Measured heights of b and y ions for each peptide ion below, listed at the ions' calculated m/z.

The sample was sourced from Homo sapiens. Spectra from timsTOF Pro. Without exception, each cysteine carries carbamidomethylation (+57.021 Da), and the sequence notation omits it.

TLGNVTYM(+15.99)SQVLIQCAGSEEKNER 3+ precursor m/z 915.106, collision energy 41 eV
215.139	364	b(2)+
272.160	258	b(3)+
338.175	337	y(5)++
386.203	569	b(4)+
418.204	364	y(3)+
474.723	318	y(8)++
485.272	999	b(5)+
510.241	165	y(9)++
546.299	271	y(4)+
586.320	132	b(6)+
590.257	298	y(10)++
654.286	576	y(11)++
675.342	410	y(5)+
710.828	397	y(12)++
767.370	377	y(13)++
804.385	509	y(6)+
816.904	410	y(14)++
880.933	377	y(15)++
891.417	304	y(7)+
896.418	86	b(8)+
924.449	324	y(16)++
948.438	172	y(8)+
997.967	509	y(17)++
1019.475	132	y(9)+
1079.499	979	y(18)++
1111.509	66	b(10)+
1130.023	814	y(19)++
1163.556	351	b(21)++
1179.506	251	y(10)+
1179.557	417	y(20)++
1210.577	245	b(11)+
1236.578	225	y(21)++
1265.089	324	y(22)++
1307.564	265	y(11)+
1321.631	212	y(23)++
1323.661	66	b(12)+
1436.745	265	b(13)+
1533.733	410	y(13)+

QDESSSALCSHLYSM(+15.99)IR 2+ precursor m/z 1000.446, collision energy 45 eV
373.135	606	b(3)+
435.238	654	y(3)+
460.167	785	b(4)+
522.270	725	y(4)+
634.231	571	b(6)+
685.334	844	y(5)+
705.269	333	b(7)+
798.418	761	y(6)+
818.353	262	b(8)+
935.477	571	y(7)+
978.383	416	b(9)+
1022.509	999	y(8)+
1182.539	619	y(9)+
1202.474	297	b(11)+
1295.624	357	y(10)+
1315.558	856	b(12)+
1366.661	238	y(11)+
1453.693	309	y(12)+

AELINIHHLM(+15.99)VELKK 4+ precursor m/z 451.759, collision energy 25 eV
201.087	906	b(2)+
275.208	422	y(2)+
388.292	917	y(3)+
517.334	113	y(4)+
575.824	525	y(9)++
594.813	793	b(10)++
616.403	340	y(5)+
632.366	556	y(10)++
689.387	268	y(11)++
745.929	999	y(12)++
763.438	113	y(6)+
802.471	278	y(13)++
876.522	700	y(7)+
1013.581	628	y(8)+

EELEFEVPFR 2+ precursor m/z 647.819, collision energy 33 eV
259.092	295	b(2)+
322.187	70	y(2)+
372.177	140	b(3)+
419.240	659	y(3)+
501.219	147	b(4)+
518.309	458	y(4)+
647.351	834	y(5)+
648.288	132	b(5)+
777.330	52	b(6)+
794.420	999	y(6)+
876.399	29	b(7)+
923.462	433	y(7)+
1036.546	151	y(8)+
1165.589	46	y(9)+

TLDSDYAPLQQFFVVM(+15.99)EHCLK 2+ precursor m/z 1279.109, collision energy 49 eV
330.166	916	b(3)+
417.198	416	b(4)+
420.228	916	y(3)+
532.225	624	b(5)+
557.286	666	y(4)+
686.329	569	y(5)+
695.288	638	b(6)+
766.325	999	b(7)+
833.364	583	y(6)+
932.433	153	y(7)+
976.462	555	b(9)+
1031.501	194	y(8)+
1178.570	833	y(9)+
1232.579	916	b(11)+

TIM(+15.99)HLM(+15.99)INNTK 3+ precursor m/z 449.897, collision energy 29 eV
248.160	549	y(2)+
362.174	265	b(3)+
362.203	999	y(3)+
380.180	430	b(6)++
425.229	251	y(7)++
476.246	476	y(4)+
493.744	576	b(8)++
493.758	847	y(8)++
499.233	715	b(4)+
567.276	397	y(9)++
589.330	516	y(5)+
612.317	357	b(5)+
623.818	490	y(10)++
736.366	675	y(6)+
759.353	132	b(6)+
849.450	437	y(7)+
872.437	73	b(7)+
986.480	337	b(8)+
986.509	615	y(8)+

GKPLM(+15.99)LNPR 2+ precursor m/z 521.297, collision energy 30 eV
272.172	405	y(2)+
283.176	567	b(3)+
386.215	927	y(3)+
499.299	567	y(4)+
646.334	855	y(5)+
759.418	999	y(6)+
770.423	468	b(7)+
856.471	837	y(7)+